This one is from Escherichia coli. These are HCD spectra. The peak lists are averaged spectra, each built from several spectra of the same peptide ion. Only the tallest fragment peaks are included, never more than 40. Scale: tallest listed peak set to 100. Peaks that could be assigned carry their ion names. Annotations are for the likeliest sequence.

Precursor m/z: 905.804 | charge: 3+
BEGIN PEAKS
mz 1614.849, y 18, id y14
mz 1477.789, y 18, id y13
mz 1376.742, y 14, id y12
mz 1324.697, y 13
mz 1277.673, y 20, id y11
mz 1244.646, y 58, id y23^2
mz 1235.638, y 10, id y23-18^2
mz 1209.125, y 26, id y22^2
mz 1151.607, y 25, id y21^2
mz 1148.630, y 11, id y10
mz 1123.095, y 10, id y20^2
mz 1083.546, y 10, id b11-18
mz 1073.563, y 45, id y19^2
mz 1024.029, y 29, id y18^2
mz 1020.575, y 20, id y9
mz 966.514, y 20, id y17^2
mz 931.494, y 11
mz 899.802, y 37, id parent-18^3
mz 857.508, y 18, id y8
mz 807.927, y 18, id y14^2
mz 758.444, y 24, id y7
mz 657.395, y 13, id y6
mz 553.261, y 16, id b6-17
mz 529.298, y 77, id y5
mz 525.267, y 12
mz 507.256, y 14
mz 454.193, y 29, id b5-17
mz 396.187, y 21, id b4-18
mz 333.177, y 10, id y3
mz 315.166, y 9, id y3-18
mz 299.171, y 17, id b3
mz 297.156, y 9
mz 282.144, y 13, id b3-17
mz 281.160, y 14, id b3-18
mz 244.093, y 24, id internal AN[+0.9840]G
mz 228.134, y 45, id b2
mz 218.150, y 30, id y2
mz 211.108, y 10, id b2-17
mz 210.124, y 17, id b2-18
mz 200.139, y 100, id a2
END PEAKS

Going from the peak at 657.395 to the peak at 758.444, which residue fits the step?
Gap: 101.049 | Match: threonine (T) | Residue mass: 101.048

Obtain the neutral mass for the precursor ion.
Subtract 1.00728 from the m/z and multiply the result by 3: 2714.390 Da.

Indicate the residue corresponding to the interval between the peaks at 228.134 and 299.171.
A difference of 71.037 is observed; it matches alanine (A), residue mass 71.037.

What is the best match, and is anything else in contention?
* QVAN[+0.9840]GVVDAFVHTVEQYVTKPVDAK (high, 99%)